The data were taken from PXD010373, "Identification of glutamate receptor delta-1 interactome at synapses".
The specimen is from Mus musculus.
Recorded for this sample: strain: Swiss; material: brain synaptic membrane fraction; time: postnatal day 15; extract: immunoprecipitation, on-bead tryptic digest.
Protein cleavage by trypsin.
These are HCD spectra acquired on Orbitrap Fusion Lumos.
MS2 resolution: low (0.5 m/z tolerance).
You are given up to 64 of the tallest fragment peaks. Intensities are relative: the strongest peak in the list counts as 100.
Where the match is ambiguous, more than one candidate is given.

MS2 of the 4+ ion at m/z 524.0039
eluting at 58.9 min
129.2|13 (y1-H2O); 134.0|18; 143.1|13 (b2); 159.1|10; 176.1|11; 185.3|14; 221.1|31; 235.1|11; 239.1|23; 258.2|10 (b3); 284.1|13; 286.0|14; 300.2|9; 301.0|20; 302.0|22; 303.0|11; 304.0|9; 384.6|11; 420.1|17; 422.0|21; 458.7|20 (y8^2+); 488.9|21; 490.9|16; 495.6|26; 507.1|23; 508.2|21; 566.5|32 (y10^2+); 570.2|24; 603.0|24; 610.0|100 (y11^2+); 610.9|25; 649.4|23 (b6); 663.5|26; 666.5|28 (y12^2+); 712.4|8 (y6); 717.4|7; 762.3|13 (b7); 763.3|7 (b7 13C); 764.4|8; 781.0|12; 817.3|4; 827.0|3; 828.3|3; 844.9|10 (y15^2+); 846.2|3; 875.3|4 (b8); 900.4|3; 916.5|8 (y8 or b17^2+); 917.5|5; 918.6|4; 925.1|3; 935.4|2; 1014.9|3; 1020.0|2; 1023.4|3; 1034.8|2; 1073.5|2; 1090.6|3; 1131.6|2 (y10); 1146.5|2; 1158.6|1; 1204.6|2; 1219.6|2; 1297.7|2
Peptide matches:
1) AADFEDLLSSQGFNAHKDK	99%
Mods: none; Chemical formula: C91H137N25O32; Mass error: +0.2 ppm; Share of listed intensity explained: 35%; Backbone bonds with an ion: 9 of 18; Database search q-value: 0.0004; From protein: Auxilin (Dnajc6, Q80TZ3); Position in protein: 804-822; Protein's organism: Mus musculus; Neutral mass: 2091.986 Da